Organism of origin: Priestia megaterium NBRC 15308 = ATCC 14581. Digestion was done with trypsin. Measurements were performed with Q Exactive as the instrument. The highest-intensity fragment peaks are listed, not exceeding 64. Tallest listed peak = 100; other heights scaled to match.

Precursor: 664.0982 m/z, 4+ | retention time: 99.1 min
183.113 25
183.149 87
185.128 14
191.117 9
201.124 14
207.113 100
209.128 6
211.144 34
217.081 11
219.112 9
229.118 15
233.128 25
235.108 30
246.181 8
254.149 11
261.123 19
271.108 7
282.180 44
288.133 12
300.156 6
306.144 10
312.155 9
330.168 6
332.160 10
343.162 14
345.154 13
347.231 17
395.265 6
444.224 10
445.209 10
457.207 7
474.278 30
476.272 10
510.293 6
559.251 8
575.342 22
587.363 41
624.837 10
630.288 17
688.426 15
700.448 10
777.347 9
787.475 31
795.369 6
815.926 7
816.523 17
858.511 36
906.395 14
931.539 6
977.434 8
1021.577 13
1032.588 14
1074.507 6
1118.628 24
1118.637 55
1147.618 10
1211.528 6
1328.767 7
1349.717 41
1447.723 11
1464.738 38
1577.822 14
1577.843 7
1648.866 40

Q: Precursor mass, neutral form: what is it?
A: From (m/z − 1.00728) × 4 we get 2652.364 Da.

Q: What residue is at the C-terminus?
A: Lysine, i.e. K.

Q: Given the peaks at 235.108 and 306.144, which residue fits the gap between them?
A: It works out to 71.036, which fits alanine (A) (residue mass 71.037).

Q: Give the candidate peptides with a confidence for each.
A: {"SFAGVDAFPIALDTTDTDKIVETVK": 0.99}

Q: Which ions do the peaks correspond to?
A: [(246.18, "y2"), (347.23, "y3"), (476.27, "y4"), (575.34, "y5"), (688.43, "y6"), (816.52, "y7"), (931.54, "y8"), (1032.59, "y9"), (1147.62, "y10"), (624.84, "y11(2+)"), (1349.72, "y12"), (1464.74, "y13"), (1577.82, "y14"), (1648.87, "y15"), (235.11, "b2"), (306.14, "b3"), (795.37, "b8"), (1447.72, "y13-NH3"), (815.93, "y15-H2O(2+)"), (288.13, "b3-H2O"), (345.15, "b4-H2O"), (444.22, "b5-H2O"), (559.25, "b6-H2O"), (630.29, "b7-H2O"), (777.35, "b8-H2O"), (207.11, "a2"), (183.11, "internal TV-H2O"), (183.15, "internal PI-CO"), (185.13, "internal IA"), (191.12, "internal FA-CO"), (201.12, "internal TV"), (211.14, "internal PI"), (217.08, "internal DT"), (219.11, "internal FA"), (229.12, "internal LD"), (282.18, "internal PIA"), (300.16, "internal ALD"), (312.16, "internal LDT-H2O"), (330.17, "internal LDT"), (343.16, "internal AGVD"), (395.27, "internal PIAL"), (510.29, "internal PIALD")]

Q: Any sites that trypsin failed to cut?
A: 1 altogether: after K19.